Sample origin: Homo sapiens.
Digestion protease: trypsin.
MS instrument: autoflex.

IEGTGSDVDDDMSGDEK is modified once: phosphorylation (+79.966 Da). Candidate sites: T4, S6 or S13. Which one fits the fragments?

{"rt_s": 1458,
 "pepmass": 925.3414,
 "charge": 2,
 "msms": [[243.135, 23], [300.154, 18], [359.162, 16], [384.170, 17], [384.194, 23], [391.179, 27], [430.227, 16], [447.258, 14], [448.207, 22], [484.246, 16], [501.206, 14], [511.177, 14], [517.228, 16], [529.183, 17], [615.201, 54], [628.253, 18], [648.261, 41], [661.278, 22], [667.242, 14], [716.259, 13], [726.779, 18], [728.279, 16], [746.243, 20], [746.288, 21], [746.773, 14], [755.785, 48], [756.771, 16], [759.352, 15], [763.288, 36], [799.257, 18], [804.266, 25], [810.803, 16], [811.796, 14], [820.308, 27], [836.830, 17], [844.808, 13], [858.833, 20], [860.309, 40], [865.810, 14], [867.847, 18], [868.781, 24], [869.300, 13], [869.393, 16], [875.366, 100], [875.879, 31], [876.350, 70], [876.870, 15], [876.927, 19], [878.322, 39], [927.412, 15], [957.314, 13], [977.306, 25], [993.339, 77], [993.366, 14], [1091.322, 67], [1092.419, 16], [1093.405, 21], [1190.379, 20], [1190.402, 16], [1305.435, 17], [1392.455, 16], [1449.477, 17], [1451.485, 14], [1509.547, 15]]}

Localized to S13: IEGTGSDVDDDMS[Phospho]GDEK. There is a fit between y5 at 615.201, y6 at 746.243 and y9 at 1091.322 and S13, and none between y5 at 615.201, y6 at 746.243 and y9 at 1091.322 and S6. When tested against y5 at 615.201, y6 at 746.243 and y9 at 1091.322, the placement at S13 holds and the placement at T4 does not.

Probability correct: 0.99
Peak labels: 243.135 is b2, 300.154 is b3, 391.179 is y3, 448.207 is y4, 517.228 is y5-H3PO4, 615.201 is y5, 648.261 is y6-H3PO4, 726.779 is y14-H3PO4 2+, 746.243 is y6, 759.352 is b8, 763.288 is y7-H3PO4, 804.266 is y15 2+, 868.781 is y16 2+, 876.350 is precursor-H3PO4 2+, 878.322 is y8-H3PO4, 993.339 is y9-H3PO4, 1091.322 is y9, 1092.419 is y10-H3PO4, 1190.402 is y10, 1305.435 is y11, 1392.455 is y12, 1449.477 is y13, 1509.547 is y15-H3PO4